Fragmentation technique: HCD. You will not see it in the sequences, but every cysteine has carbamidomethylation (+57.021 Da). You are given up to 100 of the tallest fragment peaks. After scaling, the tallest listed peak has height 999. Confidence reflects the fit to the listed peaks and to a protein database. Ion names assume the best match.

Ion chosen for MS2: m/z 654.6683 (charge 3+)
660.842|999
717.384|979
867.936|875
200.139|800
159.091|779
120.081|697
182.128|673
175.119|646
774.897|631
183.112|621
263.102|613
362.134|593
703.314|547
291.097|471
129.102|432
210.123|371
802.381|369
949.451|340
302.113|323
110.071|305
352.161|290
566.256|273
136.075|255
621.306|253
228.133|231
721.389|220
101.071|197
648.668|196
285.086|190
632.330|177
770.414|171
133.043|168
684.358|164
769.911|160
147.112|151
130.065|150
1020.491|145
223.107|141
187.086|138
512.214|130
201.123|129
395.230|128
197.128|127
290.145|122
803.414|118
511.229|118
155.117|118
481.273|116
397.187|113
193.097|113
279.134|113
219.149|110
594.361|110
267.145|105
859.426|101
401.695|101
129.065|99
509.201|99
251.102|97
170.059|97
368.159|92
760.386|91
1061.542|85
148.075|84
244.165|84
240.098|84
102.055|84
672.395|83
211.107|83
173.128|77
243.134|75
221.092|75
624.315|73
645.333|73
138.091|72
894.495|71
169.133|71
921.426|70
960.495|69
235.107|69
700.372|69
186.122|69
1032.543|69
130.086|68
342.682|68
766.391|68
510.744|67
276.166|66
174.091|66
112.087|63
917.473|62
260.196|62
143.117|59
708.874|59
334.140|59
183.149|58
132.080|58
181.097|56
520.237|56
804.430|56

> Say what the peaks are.
101.071 a1, 112.087 Imm-R-NH3, 136.075 Imm-Y, 159.091 Imm-W, 173.128 internal SI-CO, 175.119 y1, 183.112 internal SI-H2O, 200.139 a2, 201.123 internal SI, 210.123 b2-H2O, 211.107 b2-NH3, 228.133 b2, 302.113 internal WD, 397.187 b3-NH3, 511.229 b4-H2O, 512.214 b4-NH3, 624.315 b5-H2O, 632.330 y10++, 648.668 precursor-H2O+++, 660.842 y11++, 708.874 y12-NH3++, 717.384 y12++, 760.386 y5-NH3, 766.391 y13-NH3++, 774.897 y13++, 859.426 y14-NH3++, 867.936 y14++, 917.473 y15++, 960.495 y7-NH3, 1061.542 y8-NH3

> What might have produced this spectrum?
QVWDLGGQTSIRPYWR, 0.99

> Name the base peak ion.
Identity of m/z 660.842: y11++ - the last 11 residues (GGQTSIRPYWR), charge 2+.